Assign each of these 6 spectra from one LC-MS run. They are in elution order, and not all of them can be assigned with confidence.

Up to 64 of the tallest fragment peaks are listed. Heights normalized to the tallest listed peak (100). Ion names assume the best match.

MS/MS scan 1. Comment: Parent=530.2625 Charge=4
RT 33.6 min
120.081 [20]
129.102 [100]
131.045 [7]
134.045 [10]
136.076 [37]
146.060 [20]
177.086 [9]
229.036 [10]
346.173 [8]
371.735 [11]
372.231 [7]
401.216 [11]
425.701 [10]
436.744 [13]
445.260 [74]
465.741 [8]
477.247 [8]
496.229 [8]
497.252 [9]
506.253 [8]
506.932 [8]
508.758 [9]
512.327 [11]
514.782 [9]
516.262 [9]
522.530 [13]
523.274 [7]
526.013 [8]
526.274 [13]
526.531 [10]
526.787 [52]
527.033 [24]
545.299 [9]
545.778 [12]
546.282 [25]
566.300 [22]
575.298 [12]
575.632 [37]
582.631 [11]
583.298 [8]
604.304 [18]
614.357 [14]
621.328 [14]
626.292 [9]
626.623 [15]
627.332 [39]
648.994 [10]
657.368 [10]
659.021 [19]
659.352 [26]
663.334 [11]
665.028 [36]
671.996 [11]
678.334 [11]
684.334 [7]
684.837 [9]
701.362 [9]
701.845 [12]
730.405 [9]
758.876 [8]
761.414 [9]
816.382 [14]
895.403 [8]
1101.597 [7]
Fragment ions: {"120.081": "immonium F", "134.045": "y1", "496.229": "y10-H2O++", "506.253": "y14+++", "526.013": "prec-NH3++++", "545.778": "y11-H2O++", "546.282": "b10-H2O++", "604.304": "y6", "626.292": "y18+++", "626.623": "y18+++ 13C", "684.334": "b13++", "684.837": "b13++ 13C", "701.362": "y13++", "758.876": "y14++", "816.382": "y15++", "895.403": "y17++"}
First choice: KLSSADDHRVNSGFGRGLSD - 90%
Elemental formula: C87H140N30O32
Monoisotopic mass: 2117.0250 Da
Precursor mass error: -1.9 ppm
Intensity explained: 18%
Cleavages seen: 8 of 19
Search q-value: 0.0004
Protein's organism: Homo sapiens

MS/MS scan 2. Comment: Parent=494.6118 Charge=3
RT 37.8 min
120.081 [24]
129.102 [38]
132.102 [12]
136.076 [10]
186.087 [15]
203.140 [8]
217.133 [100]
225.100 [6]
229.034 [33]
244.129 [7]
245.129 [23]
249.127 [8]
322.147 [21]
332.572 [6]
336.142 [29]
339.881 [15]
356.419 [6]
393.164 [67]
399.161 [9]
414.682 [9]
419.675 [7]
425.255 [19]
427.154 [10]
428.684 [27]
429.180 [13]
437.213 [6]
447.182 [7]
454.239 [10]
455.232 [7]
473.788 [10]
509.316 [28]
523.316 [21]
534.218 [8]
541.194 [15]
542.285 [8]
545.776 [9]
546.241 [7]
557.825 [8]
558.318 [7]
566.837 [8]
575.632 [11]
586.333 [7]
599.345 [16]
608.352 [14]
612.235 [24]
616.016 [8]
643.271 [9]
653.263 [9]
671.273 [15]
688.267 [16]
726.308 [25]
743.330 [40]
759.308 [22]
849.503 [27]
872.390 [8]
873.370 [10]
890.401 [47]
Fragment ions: {"249.127": "y2", "425.255": "b7++", "437.213": "y4", "473.788": "b8++", "523.316": "b9++", "557.825": "b10-H2O++", "558.318": "b10-NH3++", "566.837": "b10++", "608.352": "b11-H2O++", "849.503": "b7"}
First choice: KNLSRIHPVSTMV - 90%
Elemental formula: C64H112N20O18S
Monoisotopic mass: 1480.8184 Da
Precursor mass error: -3.3 ppm
Intensity explained: 13%
Cleavages seen: 5 of 12
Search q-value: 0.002
Protein's organism: Homo sapiens

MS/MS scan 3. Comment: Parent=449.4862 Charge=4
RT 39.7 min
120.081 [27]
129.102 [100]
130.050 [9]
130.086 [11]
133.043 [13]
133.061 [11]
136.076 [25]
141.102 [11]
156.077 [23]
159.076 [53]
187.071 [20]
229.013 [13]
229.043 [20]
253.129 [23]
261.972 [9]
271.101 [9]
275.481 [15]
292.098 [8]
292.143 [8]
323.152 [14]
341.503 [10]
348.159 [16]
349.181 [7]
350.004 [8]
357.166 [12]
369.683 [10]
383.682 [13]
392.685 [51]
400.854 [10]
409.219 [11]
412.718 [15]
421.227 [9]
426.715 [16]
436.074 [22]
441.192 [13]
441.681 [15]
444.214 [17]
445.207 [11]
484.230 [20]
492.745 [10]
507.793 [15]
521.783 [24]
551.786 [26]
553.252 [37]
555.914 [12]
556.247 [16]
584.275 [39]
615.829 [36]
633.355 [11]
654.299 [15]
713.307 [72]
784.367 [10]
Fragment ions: {"156.077": "y1", "253.129": "y2", "521.783": "b10++", "553.252": "y4", "654.299": "y5"}
First choice: KLSGVERANSVTWNPH - 90%
Elemental formula: C78H123N25O24
Monoisotopic mass: 1793.9173 Da
Precursor mass error: -0.9 ppm
Intensity explained: 12%
Cleavages seen: 5 of 15
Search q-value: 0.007
Protein's organism: Homo sapiens

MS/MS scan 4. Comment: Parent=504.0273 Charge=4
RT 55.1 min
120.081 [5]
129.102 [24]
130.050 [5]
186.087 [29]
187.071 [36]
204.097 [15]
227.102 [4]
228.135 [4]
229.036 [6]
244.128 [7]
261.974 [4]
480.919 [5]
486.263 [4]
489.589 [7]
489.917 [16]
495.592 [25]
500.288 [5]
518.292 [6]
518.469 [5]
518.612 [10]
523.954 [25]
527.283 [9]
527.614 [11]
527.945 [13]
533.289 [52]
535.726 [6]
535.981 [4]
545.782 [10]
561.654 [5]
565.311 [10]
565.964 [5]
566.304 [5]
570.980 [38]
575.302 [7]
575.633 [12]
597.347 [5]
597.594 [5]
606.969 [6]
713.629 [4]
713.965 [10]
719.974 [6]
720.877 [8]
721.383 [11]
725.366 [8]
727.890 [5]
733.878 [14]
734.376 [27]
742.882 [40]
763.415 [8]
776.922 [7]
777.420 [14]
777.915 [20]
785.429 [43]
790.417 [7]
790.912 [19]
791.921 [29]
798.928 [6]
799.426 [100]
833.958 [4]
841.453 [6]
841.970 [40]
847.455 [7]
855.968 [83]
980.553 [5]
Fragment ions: {"120.081": "b3-H2O++", "186.087": "y2-H2O", "187.071": "y2-NH3", "204.097": "y2", "227.102": "int(PE)", "228.135": "int(VQ)", "495.592": "b13+++", "533.289": "b14+++", "570.980": "b15+++", "733.878": "b13-H2O++", "734.376": "b13-NH3++", "742.882": "b13++", "790.417": "b14-H2O++", "790.912": "b14-NH3++", "799.426": "b14++", "847.455": "b15-NH3++", "855.968": "b15++", "980.553": "b9"}
First choice: KGAPERILDRC[Carbamidomethyl]STILVQG - 90%
Elemental formula: C85H149N27O27S
Monoisotopic mass: 2012.0837 Da
Precursor mass error: -1.8 ppm
Intensity explained: 52%
Cleavages seen: 5 of 17
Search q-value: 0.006
Protein's organism: Homo sapiens

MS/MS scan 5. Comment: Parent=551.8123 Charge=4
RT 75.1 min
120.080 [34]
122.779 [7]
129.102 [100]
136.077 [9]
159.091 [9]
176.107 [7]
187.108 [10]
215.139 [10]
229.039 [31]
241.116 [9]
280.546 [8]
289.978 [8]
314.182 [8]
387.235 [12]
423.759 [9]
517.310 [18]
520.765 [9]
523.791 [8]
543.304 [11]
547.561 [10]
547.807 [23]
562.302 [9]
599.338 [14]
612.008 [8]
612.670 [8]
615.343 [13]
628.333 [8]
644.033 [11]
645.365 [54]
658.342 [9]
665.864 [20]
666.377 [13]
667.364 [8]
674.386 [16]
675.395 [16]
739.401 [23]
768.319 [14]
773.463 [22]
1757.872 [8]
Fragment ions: {"120.080": "immonium F", "241.116": "b2-NH3", "314.182": "y5-H2O++", "387.235": "y6++", "517.310": "y4", "547.561": "prec-NH3++++", "547.807": "prec-NH3++++ 13C", "599.338": "b5", "612.008": "y15+++", "615.343": "y10++", "628.333": "y5-NH3", "645.365": "y5", "658.342": "b11-NH3++", "665.864": "y11++", "739.401": "y12++", "773.463": "y6"}
First choice: KEILDKFTEEVVKQTQRI - 90%
Elemental formula: C98H166N26O31
Monoisotopic mass: 2203.2212 Da
Precursor mass error: -0.5 ppm
Intensity explained: 46%
Cleavages seen: 8 of 17
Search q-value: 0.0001
Protein's organism: Homo sapiens

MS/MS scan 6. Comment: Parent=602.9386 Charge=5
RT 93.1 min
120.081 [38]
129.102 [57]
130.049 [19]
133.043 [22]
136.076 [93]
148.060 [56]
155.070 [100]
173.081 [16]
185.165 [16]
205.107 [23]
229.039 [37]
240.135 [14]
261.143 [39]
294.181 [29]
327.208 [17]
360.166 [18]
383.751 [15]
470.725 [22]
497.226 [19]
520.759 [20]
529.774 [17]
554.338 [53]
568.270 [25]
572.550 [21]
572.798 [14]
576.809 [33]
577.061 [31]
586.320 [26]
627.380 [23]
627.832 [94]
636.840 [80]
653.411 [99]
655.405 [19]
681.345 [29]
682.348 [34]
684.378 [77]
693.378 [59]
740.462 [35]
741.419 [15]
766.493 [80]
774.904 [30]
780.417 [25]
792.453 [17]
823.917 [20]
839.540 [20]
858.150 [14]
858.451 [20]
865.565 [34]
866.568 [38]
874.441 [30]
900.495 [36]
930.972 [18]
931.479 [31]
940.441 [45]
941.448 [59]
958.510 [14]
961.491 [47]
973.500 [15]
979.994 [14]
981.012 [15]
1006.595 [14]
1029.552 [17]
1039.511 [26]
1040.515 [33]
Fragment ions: {"120.081": "immonium F", "129.102": "b2++", "294.181": "y3-H2O", "627.380": "b6", "740.462": "b7", "900.495": "b25+++"}
First choice: KKGDVVIVLTGWRPGSGFTNTMRVVPVP - 60%; or anything else - 40%

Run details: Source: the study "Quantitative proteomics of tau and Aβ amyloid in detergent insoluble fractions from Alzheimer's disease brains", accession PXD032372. The sample under study is from Homo sapiens. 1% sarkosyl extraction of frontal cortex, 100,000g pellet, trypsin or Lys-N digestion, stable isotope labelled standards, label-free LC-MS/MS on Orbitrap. Recorded for this sample: material: frontal cortex; clinical group: Alzheimer's disease. Digestion was done with Lys-N. Acquired on Orbitrap Eclipse with HCD.